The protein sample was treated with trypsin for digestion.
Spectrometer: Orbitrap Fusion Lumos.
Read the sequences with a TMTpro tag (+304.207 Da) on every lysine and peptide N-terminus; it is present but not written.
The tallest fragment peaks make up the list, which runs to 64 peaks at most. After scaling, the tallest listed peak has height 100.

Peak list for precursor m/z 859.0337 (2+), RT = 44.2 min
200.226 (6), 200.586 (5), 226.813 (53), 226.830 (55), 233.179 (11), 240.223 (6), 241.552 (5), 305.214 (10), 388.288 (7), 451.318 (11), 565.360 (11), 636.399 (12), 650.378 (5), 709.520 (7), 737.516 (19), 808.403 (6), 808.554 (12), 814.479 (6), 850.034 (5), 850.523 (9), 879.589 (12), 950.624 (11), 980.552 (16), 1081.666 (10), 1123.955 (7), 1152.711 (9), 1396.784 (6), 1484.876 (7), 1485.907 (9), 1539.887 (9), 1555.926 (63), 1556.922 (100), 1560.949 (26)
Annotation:
ion	m/z
y1 +K	451.32
y2 +N	565.36
y3 +A	636.40
y7	980.55
b1 +K	737.52
b2 +A	808.55
b3 +A	879.59
b4 +A	950.62
b5 +M	1081.67
b6 +A	1152.71
a1	709.52
precursor-H2O^2+	850.03
precursor-NH3^2+	850.52
cleaved tag	305.21
Assignment: KAAAMANK
ID confidence: 99%
Other candidates: none in contention
Mods: only the fixed ones; Molecular formula: C57[13C]21H136N14[15N]6O19S; Calculated monoisotopic mass: 1716.0538 Da; Precursor mass error: -0.6 ppm; Bond coverage: 7 of 7; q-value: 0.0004; Neutral mass: 1716.053 Da